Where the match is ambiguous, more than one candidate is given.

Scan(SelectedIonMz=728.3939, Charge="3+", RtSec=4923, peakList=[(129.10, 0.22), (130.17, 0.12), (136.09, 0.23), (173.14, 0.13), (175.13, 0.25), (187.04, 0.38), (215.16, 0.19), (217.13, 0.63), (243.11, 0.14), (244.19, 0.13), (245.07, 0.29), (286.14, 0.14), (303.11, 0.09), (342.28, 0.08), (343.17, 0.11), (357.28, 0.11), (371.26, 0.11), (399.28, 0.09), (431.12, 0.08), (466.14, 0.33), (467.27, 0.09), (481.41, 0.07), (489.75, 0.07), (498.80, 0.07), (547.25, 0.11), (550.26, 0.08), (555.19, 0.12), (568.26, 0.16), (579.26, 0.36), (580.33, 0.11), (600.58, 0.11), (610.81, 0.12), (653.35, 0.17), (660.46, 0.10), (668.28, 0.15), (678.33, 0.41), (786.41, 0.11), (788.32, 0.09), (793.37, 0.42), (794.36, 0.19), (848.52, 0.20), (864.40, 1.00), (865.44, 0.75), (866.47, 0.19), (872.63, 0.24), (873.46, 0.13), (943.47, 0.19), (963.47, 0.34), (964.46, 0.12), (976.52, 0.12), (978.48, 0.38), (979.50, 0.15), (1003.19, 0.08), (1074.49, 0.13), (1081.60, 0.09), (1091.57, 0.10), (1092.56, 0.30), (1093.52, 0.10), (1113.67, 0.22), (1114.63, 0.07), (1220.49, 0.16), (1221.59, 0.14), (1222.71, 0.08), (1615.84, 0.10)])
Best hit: MIVSHPSLLNQVADVLYQR, 99%
Modifications: none
Elemental formula: C97H159N27O28S
Calculated mass: 2182.1569 Da
Matched intensity: 59%
Bond coverage: 13 of 18
Protein match: Uridine 5'-monophosphate synthase (umps.L, Q640C3)
Protein's organism: Xenopus laevis
Measured neutral mass: 2182.160 Da
Order not fixed by the main ion series: M1-I2, V3-S4, P6-L9
Labelled peaks: immonium Y at 136.09; y1 at 175.13; a2 at 217.13; b2 at 245.07; y2-NH3 at 286.14; y2 at 303.11; b4 at 431.12; y3 at 466.14; y3 isotope at 467.27; b9²⁺ at 489.75; b10²⁺ at 547.25; b5-H2O at 550.26; b5 at 568.26; y4 at 579.26; y4 isotope at 580.33; b11²⁺ at 610.81; b12²⁺ at 660.46; y5 at 678.33; y6 at 793.37; y6 isotope at 794.36; y7 at 864.40; y8 at 963.47; y8 isotope at 964.46; b9 at 978.48; b9 isotope at 979.50; b10-H2O or y9-NH3 at 1074.49; y9 at 1091.57; b10 at 1092.56; b10 isotope at 1093.52; b11 at 1220.49; b11 isotope at 1221.59; y14 at 1615.84

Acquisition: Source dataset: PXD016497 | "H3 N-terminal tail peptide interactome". Sampled organism(s): Xenopus laevis. Recorded for this sample: material: egg extract; extract: biotinylated H3.3 N-terminal tail peptide pull-down, streptavidin beads. The peptides come from proteins digested with trypsin. The mass spectrometer used was Orbitrap Fusion, with HCD as the fragmentation method. Low-resolution MS/MS; allow 0.5 m/z on fragment masses.